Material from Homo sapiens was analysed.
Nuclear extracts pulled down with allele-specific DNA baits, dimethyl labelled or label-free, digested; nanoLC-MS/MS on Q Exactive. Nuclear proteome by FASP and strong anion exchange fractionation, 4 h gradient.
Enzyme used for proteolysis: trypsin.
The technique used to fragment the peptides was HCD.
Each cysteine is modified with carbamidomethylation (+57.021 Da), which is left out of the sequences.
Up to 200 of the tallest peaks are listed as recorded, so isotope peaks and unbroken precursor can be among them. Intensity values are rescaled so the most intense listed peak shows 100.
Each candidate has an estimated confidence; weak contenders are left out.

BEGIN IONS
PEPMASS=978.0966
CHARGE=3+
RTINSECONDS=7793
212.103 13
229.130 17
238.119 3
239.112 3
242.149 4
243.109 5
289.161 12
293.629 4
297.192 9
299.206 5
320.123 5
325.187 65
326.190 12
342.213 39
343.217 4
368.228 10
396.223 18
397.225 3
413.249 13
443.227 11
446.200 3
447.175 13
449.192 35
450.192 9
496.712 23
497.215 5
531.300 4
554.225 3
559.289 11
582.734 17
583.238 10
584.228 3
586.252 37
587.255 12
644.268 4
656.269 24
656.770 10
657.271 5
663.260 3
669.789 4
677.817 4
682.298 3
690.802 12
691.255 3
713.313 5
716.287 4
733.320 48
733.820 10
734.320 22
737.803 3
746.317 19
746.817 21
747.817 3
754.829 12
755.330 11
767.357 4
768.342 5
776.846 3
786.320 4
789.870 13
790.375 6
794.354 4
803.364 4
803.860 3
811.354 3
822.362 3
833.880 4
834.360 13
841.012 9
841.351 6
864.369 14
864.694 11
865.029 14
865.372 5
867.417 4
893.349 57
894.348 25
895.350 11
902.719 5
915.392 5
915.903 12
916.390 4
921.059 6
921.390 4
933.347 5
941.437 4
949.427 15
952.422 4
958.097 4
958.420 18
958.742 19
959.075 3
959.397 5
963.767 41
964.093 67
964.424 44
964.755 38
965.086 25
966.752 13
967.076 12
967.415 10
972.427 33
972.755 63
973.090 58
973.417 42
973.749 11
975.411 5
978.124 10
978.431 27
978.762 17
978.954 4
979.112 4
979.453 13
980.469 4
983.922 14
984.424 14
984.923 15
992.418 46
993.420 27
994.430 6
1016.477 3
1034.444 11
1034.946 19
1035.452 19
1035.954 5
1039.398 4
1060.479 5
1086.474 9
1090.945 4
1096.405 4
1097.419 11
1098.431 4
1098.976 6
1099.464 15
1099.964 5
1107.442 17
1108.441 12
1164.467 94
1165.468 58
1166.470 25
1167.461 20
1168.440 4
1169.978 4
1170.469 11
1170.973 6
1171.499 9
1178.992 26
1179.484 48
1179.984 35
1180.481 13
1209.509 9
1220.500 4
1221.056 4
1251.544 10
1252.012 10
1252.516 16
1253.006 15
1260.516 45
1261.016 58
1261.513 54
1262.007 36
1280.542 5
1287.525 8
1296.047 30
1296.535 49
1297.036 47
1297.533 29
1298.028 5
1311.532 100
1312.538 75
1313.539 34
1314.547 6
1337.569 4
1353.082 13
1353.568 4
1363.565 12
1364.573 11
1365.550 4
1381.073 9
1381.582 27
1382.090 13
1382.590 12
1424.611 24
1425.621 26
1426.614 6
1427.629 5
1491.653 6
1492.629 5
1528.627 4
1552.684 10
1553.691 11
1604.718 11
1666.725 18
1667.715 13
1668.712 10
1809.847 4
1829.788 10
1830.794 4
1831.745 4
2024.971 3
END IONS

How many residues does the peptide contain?
23 amino acid residues.

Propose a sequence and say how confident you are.
(carb)-KGLAYCETHYNQLFGDVCFHCNR
How sure: near certain, 99%
Next best: none in contention

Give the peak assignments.
212.103,b2-NH3+
229.130,b2+
239.112,TH internal
242.149,QL internal
243.109,NQ internal
289.161,y2+
293.629,y4++
320.123,FGD internal
325.187,b3-NH3+
326.190,b3-NH3+ isotope
342.213,b3+
343.217,b3+ isotope
396.223,b4-NH3+
397.225,b4-NH3+ isotope
413.249,b4+
447.175,y6++
449.192,y3+
450.192,y3+ isotope
496.712,y7++
497.215,y7++ isotope
554.225,y8++
559.289,b5-NH3+
582.734,y9++
583.238,y9++ isotope
586.252,y4+
587.255,y4+ isotope
656.269,y10++
656.770,y10++ isotope
657.271,y10++ 2nd isotope
682.298,b11-NH3++
690.802,b11++
716.287,y5-NH3+
733.320,y5+
734.320,y5+ isotope
746.317,b12-NH3++
746.817,b12-NH3++ isotope
754.829,b12++
755.330,b12++ isotope
776.846,y12++
893.349,y6+
894.348,y6+ isotope
895.350,y6+ 2nd isotope
915.392,y14++
921.059,y22+++
921.390,y22+++ isotope
972.427,precursor-NH3+++
972.755,precursor-NH3+++ isotope
973.090,precursor-NH3+++ 2nd isotope
973.417,precursor-NH3+++ 3rd isotope
975.411,y15-NH3++
983.922,y15++
984.424,y15++ isotope
984.923,y15++ 2nd isotope
992.418,y7+
993.420,y7+ isotope
994.430,y7+ 2nd isotope
1034.444,y16++
1034.946,y16++ isotope
1035.452,y16++ 2nd isotope
1035.954,y16++ 3rd isotope
1086.474,b9-NH3+
1098.976,y17++
1107.442,y8+
1108.441,y8+ isotope
1164.467,y9+
1165.468,y9+ isotope
1166.470,y9+ 2nd isotope
1169.978,y18-H2O++
1170.469,y18-NH3++
1170.973,y18-NH3++ isotope
1178.992,y18++
1179.484,y18++ isotope
1179.984,y18++ 2nd isotope
1180.481,y18++ 3rd isotope
1252.012,y19-NH3++
1252.516,y19-NH3++ isotope
1260.516,y19++
1261.016,y19++ isotope
1261.513,y19++ 2nd isotope
1262.007,y19++ 3rd isotope
1287.525,y20-NH3++
1296.047,y20++
1311.532,y10+
1312.538,y10+ isotope
1313.539,y10+ 2nd isotope
1314.547,y10+ 3rd isotope
1363.565,b11-NH3+
1364.573,b11-NH3+ isotope
1381.073,y22++
1381.582,y22++ isotope
1382.090,y22++ 2nd isotope
1382.590,y22++ 3rd isotope
1424.611,y11+
1425.621,y11+ isotope
1426.614,y11+ 2nd isotope
1427.629,y11+ 3rd isotope
1552.684,y12+
1553.691,y12+ isotope
1604.718,b13-NH3+
1666.725,y13+
1667.715,y13+ isotope
1668.712,y13+ 2nd isotope
1829.788,y14+
1830.794,y14+ isotope